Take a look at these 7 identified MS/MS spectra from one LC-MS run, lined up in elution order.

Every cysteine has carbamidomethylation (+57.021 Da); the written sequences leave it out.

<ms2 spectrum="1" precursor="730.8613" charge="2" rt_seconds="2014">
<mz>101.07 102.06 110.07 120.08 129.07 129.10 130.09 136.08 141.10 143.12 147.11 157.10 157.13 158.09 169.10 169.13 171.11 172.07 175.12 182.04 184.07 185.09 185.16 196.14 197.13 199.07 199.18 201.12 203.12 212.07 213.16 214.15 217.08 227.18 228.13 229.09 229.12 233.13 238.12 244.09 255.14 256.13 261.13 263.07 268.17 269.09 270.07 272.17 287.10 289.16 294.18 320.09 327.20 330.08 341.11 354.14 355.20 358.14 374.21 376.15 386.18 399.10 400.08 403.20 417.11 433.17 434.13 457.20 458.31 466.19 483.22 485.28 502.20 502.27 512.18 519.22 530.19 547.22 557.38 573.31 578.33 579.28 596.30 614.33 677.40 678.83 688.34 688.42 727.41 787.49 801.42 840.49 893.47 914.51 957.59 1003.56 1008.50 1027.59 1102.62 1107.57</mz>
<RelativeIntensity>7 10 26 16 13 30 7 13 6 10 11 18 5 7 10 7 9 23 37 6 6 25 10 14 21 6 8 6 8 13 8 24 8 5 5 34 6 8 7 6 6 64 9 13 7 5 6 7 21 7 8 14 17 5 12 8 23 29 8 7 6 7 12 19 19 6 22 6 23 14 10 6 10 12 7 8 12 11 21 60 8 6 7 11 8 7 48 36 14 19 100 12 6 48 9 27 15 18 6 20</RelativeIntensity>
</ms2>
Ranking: {"NGDM(+15.99)LILDAVNNR": 0.99}
Labelled peaks:
y1-NH3+ 158.09
b2+ 172.07
y1+ 175.12
b3-H2O+ 269.09
b3-NH3+ 270.07
b3+ 287.10
y2+ 289.16
GDM(+15.99) internal 320.09
M(+15.99)LI internal 374.21
DM(+15.99)L internal 376.15
y3-NH3+ 386.18
y3+ 403.20
b4-NH3+ 417.11
GDM(+15.99)L internal 433.17
b4+ 434.13
b5-CH4SO+ 483.22
y4+ 502.27
a5+ 519.22
b5-NH3+ 530.19
b5+ 547.22
y5+ 573.31
b6-CH4SO+ 596.30
y6+ 688.34
y7+ 801.42
y8+ 914.51
y9+ 1027.59
Likely also present: NNEVYLIEVNPR (2+, m/z 730.38): b2+ 229.09, y2+ 272.17, b3+ 358.14, b4+ 457.20, y4+ 485.28, y5+ 614.33, y6+ 727.41, y7+ 840.49, y8+ 1003.56, y9+ 1102.62

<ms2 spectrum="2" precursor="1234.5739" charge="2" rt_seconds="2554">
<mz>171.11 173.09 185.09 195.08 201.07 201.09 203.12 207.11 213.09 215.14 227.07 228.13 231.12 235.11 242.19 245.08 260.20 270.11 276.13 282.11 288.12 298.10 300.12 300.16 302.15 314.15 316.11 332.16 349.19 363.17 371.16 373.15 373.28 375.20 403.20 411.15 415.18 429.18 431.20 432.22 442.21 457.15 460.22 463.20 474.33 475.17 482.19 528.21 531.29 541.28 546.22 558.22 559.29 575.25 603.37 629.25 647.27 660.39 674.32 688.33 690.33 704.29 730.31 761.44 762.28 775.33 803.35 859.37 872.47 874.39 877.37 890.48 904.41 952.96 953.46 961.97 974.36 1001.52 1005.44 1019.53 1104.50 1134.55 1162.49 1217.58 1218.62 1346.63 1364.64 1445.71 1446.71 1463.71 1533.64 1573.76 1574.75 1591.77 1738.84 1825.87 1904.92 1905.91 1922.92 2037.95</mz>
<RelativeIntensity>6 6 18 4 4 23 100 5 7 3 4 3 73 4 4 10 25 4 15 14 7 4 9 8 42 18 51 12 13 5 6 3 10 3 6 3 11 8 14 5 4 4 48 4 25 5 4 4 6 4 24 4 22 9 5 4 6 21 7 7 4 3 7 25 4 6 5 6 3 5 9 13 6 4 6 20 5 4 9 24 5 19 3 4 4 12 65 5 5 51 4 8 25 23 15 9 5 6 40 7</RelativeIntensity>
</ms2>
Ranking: {"MVAEDPSFQVETDEETGETILK": 0.99}
Labelled peaks:
VA internal 171.11
AE-CO internal 173.09
PS internal 185.09
AE internal 201.09
a2+ 203.12
SF-CO internal 207.11
DP internal 213.09
TI internal 215.14
ED-H2O internal 227.07
QV internal 228.13
b2+ 231.12
SF internal 235.11
y2-H2O+ 242.19
ED internal 245.08
y2+ 260.20
ETG-H2O internal 270.11
FQ internal 276.13
DPS-H2O internal 282.11
ETG internal 288.12
AED-H2O internal 298.10
DPS internal 300.12
VAE internal 300.16
b3+ 302.15
PSF-H2O internal 314.15
AED internal 316.11
PSF internal 332.16
SFQ internal 363.17
y3+ 373.28
FQV internal 375.20
a4+ 403.20
VAED internal 415.18
b4+ 431.20
PSFQ internal 460.22
y4+ 474.33
ETDE internal 475.17
b5-H2O+ 528.21
b5+ 546.22
PSFQV internal 559.29
y5+ 603.37
y6+ 660.39
y12-NH3++ 674.32
PSFQVE internal 688.33
b7+ 730.31
y7+ 761.44
b8-H2O+ 859.37
y8-H2O+ 872.47
b8+ 877.37
y8+ 890.48
y17-H2O++ 952.96
y17-NH3++ 953.46
y17++ 961.97
y9-H2O+ 1001.52
b9+ 1005.44
y9+ 1019.53
b10+ 1104.50
y10+ 1134.55
y11-H2O+ 1217.58
y12-H2O+ 1346.63
y12+ 1364.64
y13-H2O+ 1445.71
y13-H2O+ iso1 1446.71
y13+ 1463.71
y14-H2O+ 1573.76
y14-NH3+ 1574.75
y14+ 1591.77
y15+ 1738.84
y16+ 1825.87
y17-H2O+ 1904.92
y17-NH3+ 1905.91
y17+ 1922.92
y18+ 2037.95

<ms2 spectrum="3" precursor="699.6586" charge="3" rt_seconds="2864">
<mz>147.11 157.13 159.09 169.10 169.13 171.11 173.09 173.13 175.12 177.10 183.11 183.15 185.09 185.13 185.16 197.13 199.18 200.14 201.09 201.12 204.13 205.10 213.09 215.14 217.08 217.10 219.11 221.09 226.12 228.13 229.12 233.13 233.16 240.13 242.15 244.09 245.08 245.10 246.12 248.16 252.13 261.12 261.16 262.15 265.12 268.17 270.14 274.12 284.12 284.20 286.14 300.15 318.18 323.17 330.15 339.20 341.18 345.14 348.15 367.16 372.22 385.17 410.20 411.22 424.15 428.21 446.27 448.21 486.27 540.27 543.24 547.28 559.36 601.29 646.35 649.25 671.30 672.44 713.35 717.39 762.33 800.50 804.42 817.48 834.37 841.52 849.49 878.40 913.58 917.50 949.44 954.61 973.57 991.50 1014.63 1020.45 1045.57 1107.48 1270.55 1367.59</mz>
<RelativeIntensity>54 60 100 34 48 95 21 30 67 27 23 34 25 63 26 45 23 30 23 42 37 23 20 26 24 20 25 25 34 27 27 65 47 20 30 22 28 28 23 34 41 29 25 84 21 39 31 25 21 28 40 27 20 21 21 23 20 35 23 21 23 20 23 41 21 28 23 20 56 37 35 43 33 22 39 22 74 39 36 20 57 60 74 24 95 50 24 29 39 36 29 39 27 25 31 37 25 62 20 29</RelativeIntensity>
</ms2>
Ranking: {"M(+15.99)LDSGELIAAMANYDGPQGK": 0.90}
Labelled peaks:
y1+ 147.11
b2-CH4SO+ 197.13
y2+ 204.13
a2+ 233.13
b2+ 261.12
y5+ 486.27
y6+ 601.29
b6+ 649.25
b7+ 762.33
y8+ 878.40
y9+ 949.44
Likely also present: YGYTLQILALSR (2+, m/z 699.39): y1+ 175.12, b2+ 221.09, y2+ 262.15, y4+ 446.27, y5+ 559.36, y6+ 672.44, y7+ 800.50, y8+ 913.58, y9+ 1014.63

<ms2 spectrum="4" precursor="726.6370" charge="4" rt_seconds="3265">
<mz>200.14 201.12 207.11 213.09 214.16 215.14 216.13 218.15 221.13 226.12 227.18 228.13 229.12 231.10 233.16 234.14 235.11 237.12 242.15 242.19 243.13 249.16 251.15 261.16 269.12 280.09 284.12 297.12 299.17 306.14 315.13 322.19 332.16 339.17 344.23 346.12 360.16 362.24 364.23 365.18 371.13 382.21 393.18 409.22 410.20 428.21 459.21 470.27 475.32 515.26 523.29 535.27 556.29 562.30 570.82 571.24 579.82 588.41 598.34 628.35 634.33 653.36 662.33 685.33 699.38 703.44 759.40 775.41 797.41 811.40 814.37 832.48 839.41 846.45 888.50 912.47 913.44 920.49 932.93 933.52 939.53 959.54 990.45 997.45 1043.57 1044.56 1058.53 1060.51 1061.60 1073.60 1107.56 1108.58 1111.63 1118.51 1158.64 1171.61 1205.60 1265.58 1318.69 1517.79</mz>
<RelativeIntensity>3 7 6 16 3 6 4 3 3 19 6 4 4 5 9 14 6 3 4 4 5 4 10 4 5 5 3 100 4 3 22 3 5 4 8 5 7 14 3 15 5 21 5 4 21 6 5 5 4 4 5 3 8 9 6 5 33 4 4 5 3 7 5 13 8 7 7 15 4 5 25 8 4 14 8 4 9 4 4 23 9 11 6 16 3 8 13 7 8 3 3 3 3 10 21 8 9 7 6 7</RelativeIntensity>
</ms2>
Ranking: {"EGQILFTYLHLAPDFPQTEDLIKSK": 0.99}
Labelled peaks:
y2-H2O+ 216.13
y2+ 234.14
APD internal 284.12
b3-H2O+ 297.12
GQI internal 299.17
b3+ 315.13
HLA internal 322.19
y3-H2O+ 344.23
TED internal 346.12
PDF internal 360.16
y3+ 362.24
LHL internal 364.23
b4-H2O+ 410.20
b4+ 428.21
TEDL internal 459.21
y4+ 475.32
TYLH internal 515.26
b5-H2O+ 523.29
y10-H2O++ 570.82
PQTED internal 571.24
y10++ 579.82
y5+ 588.41
y11++ 653.36
y6+ 703.44
y13++ 759.40
y7+ 832.48
y8+ 933.52
y9-H2O+ 1043.57
y9-NH3+ 1044.56
y19++ 1108.58
y10+ 1158.64
y13+ 1517.79
Likely also present: ALEEDRFEQFVEEFYAR (3+, m/z 726.68): y3+ 409.22, y4+ 556.29, y5+ 685.33, y6+ 814.37, y7+ 913.44, b8+ 990.45, y8+ 1060.51, b9+ 1118.51, b10+ 1265.58

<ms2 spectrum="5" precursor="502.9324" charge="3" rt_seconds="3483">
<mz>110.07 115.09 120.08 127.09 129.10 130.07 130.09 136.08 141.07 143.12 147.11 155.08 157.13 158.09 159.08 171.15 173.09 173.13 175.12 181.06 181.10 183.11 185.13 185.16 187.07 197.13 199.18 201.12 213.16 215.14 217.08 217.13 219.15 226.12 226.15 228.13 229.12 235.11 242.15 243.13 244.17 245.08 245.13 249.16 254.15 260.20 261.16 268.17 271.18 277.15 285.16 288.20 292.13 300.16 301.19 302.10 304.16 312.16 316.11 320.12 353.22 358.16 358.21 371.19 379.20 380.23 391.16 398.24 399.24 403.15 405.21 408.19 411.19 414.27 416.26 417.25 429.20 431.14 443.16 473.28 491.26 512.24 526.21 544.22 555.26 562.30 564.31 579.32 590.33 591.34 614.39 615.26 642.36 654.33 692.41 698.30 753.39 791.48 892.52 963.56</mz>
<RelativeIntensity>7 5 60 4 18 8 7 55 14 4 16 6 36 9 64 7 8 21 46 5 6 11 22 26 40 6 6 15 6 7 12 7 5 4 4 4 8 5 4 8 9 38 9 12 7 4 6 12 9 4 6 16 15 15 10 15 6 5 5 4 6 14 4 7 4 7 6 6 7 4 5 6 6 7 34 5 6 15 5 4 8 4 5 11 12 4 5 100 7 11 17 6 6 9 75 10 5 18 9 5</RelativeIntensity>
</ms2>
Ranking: {"DADELATVLYQLR": 0.99}
Labelled peaks:
immonium Y 136.08
AT-H2O internal 155.08
LA-CO internal 157.13
y1-NH3+ 158.09
a2+ 159.08
AT internal 173.09
TV-CO internal 173.13
y1+ 175.12
TV-H2O internal 183.11
LA internal 185.13
VL-CO internal 185.16
b2+ 187.07
TV internal 201.12
VL internal 213.16
EL-CO internal 215.14
DE-CO internal 217.08
QL internal 242.15
EL internal 243.13
DE internal 245.08
LY-CO internal 249.16
y2-NH3+ 271.18
LY internal 277.15
y2+ 288.20
YQ internal 292.13
b3+ 302.10
ADE internal 316.11
DEL internal 358.16
y3-NH3+ 399.24
a4+ 403.15
LYQ internal 405.21
y3+ 416.26
ADEL internal 429.20
b4+ 431.14
y8-H2O++ 473.28
b5-H2O+ 526.21
b5+ 544.22
y4-NH3+ 562.30
y4+ 579.32
b6+ 615.26
y5+ 692.41
b7-H2O+ 698.30
y6+ 791.48
y7+ 892.52
y8+ 963.56

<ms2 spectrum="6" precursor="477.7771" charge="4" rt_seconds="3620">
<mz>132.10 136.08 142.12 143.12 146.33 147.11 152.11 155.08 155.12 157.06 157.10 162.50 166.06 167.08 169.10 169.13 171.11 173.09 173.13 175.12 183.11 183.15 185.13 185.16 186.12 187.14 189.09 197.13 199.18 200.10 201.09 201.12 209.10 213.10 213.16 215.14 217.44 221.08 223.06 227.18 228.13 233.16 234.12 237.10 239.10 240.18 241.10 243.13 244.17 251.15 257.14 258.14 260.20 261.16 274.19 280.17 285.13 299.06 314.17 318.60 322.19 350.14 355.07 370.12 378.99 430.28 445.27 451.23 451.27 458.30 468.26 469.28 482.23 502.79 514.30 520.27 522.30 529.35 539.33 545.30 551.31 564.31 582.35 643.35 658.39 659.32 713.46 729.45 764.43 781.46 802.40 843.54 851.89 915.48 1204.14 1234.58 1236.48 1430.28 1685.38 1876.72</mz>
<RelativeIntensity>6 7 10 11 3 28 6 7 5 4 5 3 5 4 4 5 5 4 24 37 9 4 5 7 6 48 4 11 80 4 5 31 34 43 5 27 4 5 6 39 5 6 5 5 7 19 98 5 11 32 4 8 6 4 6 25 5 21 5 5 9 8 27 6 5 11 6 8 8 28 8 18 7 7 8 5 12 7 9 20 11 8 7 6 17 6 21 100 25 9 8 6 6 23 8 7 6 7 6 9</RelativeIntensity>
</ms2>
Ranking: {"LTSDEIKQVISLIHAQL": 0.90}
Labelled peaks:
y1+ 132.10
a2+ 187.14
b2-H2O+ 197.13
b2+ 215.14
y2-NH3+ 243.13
y3-NH3+ 314.17
y4-NH3+ 451.23
y4+ 468.26
b10++ 564.31
b6+ 659.32
y7-NH3+ 764.43
y7+ 781.46
b8+ 915.48

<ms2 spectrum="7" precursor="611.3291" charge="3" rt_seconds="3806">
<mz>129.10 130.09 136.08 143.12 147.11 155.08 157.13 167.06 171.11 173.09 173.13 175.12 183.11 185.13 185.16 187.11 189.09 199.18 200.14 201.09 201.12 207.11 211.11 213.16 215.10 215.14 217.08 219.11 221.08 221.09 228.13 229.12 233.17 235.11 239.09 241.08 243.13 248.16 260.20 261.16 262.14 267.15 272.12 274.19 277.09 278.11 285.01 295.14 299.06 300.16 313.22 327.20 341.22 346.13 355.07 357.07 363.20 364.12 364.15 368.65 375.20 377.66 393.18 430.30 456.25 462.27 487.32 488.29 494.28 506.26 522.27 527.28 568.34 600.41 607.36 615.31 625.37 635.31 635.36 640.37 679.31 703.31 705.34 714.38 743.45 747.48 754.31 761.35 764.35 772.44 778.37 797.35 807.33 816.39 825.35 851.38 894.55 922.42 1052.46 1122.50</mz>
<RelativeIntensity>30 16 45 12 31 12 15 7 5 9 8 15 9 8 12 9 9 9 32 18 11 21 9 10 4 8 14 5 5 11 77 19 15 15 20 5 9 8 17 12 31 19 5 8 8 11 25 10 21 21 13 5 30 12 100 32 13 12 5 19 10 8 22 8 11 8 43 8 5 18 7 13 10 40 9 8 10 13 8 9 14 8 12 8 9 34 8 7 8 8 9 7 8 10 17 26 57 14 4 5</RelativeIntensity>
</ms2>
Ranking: {"YGGLSEM(+15.99)AIFFIGGIIK": 0.99}
Labelled peaks:
y1-H2O+ 129.10
y1-NH3+ 130.09
immonium Y 136.08
y1+ 147.11
b2+ 221.09
y2+ 260.20
b3+ 278.11
SEM(+15.99) internal 364.12
FIGG internal 375.20
y4+ 430.30
y5+ 487.32
y6+ 600.41
y7+ 747.48
b7+ 754.31
b8-CH4SO+ 761.35
a8+ 797.35
b8-H2O+ 807.33
b8+ 825.35
y8+ 894.55
Likely also present: LNLVEAAAEASEELMDK (3+, m/z 611.64): b2+ 228.13, y2+ 262.14, b3+ 341.22, y3+ 393.18, y4+ 506.26, y5+ 635.31, b6+ 640.37, y6+ 764.35, y7+ 851.38, y8+ 922.42, y10+ 1122.50

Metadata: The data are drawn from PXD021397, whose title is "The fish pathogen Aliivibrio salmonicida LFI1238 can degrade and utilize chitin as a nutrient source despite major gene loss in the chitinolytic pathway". Material from Aliivibrio salmonicida LFI1238 was analysed. Conditions of this sample: strain: LFI1238; medium: minimal medium with 1% beta-chitin as sole carbon source; time: mid-exponential phase. Protein digestion was performed with trypsin. Fragmentation by HCD; spectra measured on Q Exactive.